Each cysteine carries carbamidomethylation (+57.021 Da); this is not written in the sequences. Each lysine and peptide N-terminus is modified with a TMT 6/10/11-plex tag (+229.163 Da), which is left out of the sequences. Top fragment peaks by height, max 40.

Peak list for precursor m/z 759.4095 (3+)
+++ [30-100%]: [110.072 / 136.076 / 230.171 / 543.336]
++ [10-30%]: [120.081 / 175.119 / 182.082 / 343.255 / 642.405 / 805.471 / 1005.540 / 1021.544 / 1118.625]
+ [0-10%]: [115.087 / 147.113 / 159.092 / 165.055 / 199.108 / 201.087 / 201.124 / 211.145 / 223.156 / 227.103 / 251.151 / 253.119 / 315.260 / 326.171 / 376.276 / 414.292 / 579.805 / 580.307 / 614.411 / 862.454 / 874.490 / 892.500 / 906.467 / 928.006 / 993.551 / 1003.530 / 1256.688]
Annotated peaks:
Imm-H 110.07
Imm-Y 136.08
y1 182.08
PE-CO internal 199.11
AE internal 201.09
VT internal 201.12
HL-CO internal 223.16
PE internal 227.10
whole tag 230.17
HL internal 251.15
y2 253.12
a1 315.26
PEV internal 326.17
b1 343.26
b2 414.29
b3 543.34
b8++ 579.81
b8++ iso1 580.31
a4 614.41
b4 642.41
b5 805.47
b6-H2O 874.49
b6 892.50
y8 906.47
a7 993.55
b7-H2O 1003.53
y9 1005.54
b7 1021.54
y10 1118.63
Hits: {"LAEVYSEHLVTRPEVAAY": "secure"}
Calculated mass: 2275.2051 Da
Intensity explained: 83%
Cleavages seen: 12 of 17
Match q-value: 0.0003
Source protein: Dimethyladenosine transferase 1, mitochondrial (mtTFB1, Q9VTM5)
Location: 302-319
Organism: Drosophila melanogaster
Precursor neutral mass: 2275.207 Da
Specificity: one end was not made by the enzyme
Order not shown by the fragments: T11-A16

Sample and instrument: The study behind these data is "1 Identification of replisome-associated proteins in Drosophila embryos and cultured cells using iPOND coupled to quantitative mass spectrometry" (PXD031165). Sample source (organism): Drosophila melanogaster. Recorded for this sample: extract: iPOND streptavidin pull-down of EdU-labelled nascent chromatin; multiplexed conditions: EdU pulse and thymidine chase replicates. Proteins were proteolysed with trypsin. How were the ions fragmented? By HCD.